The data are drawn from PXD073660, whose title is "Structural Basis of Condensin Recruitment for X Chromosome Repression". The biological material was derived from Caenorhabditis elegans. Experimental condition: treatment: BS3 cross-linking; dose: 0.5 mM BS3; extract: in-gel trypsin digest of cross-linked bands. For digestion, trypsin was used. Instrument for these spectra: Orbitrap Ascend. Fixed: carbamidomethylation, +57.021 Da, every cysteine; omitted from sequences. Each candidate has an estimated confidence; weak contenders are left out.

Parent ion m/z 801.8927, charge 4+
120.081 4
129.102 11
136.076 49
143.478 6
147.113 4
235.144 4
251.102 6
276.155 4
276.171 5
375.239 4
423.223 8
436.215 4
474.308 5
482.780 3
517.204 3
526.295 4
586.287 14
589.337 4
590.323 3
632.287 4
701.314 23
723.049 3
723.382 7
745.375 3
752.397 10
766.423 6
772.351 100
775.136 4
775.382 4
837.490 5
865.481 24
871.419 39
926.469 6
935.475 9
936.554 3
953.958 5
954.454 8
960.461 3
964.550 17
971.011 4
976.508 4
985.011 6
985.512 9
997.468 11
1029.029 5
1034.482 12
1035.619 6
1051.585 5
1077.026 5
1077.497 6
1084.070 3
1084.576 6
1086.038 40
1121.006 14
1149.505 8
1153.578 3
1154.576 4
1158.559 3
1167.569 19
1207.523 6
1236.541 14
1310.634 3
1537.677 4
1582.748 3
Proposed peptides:
1. FKVVDYLVSCSGALKDSVSDYVADYFEK: 99%
PTMs: only the fixed ones | Precursor error: +1.4 ppm | From protein: Condensin complex subunit 1 (dpy-28, Q9U2M1) | Location: 107-134 | Species: Caenorhabditis elegans
Peak assignments: 147.113 (y1); 276.155 (y2); 423.223 (y3); 586.287 (y4); 701.314 (y5); 772.351 (y6); 871.419 (y7); 436.215 (y7++); 1034.482 (y8); 1149.505 (y9); 1236.541 (y10); 1537.677 (y13); 953.958 (y17++); 997.468 (y18++); 1077.497 (y19++); 1121.006 (y20++); 276.171 (b2); 375.239 (b3); 474.308 (b4); 589.337 (b5); 752.397 (b6); 865.481 (b7); 964.550 (b8); 482.780 (b8++); 1051.585 (b9); 526.295 (b9++); 935.475 (b17++); 985.011 (b18++); 1086.038 (b20++); 1167.569 (b21++); 129.102 (y1-H2O); 926.469 (b17-H2O++); 1077.026 (b20-H2O++); 1158.559 (b21-H2O++); 837.490 (a7); 936.554 (a8); 120.081 (F immonium); 136.076 (Y immonium); 954.454 (y17++ 13C); 985.512 (b18++ 13C)